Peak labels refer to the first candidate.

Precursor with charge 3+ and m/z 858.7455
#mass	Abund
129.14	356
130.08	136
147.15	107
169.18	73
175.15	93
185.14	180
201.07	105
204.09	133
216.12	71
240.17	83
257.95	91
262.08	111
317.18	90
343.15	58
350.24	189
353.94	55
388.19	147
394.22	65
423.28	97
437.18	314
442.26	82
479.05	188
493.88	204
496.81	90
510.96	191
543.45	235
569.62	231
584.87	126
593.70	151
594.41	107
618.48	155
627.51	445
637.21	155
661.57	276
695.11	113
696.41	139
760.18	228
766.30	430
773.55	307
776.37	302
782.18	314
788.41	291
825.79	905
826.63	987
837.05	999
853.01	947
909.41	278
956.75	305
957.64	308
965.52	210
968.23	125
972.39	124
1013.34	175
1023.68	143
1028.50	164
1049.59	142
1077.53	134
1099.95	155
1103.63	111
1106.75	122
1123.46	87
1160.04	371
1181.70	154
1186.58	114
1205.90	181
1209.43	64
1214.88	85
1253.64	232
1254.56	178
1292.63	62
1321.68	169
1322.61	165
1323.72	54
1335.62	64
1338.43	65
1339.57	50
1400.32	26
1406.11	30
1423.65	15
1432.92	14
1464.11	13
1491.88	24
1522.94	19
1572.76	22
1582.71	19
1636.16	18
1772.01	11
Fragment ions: y1 at 147.15, y2 at 204.09, y4^2 at 262.08, y8 at 909.41, y9 at 1023.68, y11 at 1253.64, y11^2 at 627.51, y12^2 at 695.11, y18^2 at 1013.34, y21^2 at 1181.70, y21^3 at 788.41, y22^3 at 825.79, b3 at 350.24, b4^2 at 240.17, b8^2 at 437.18, b9^2 at 493.88, b10^2 at 543.45, b11 at 1186.58, b11^2 at 593.70, b12 at 1321.68, b12^2 at 661.57, b14^2 at 776.37, b22^2 at 1214.88, y1-H2O at 129.14, y3-NH3 at 343.15, y11-H2O^2 at 618.48, b11-H2O^2 at 584.87, a2 at 185.14, prec-H2O^3 at 853.01, y11 isotope at 1254.56, b12 isotope at 1322.61
First choice: VLHEAEGHIVTC(diox)ETNTGEVYRGK (very likely, 90%)
Error: -1.3 ppm
Intensity explained: 46%
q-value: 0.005
Neutral mass: 2573.215 Da
Order taken from the database: E6-H8, E13-T14, T16-V19, Y20-R21

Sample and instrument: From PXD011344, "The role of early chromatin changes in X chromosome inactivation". In terms of species, the sample is from Mus musculus. Digestion: trypsin. Instrument and fragmentation method: Orbitrap Fusion, HCD. Expect fragment mass errors of up to 0.5 m/z.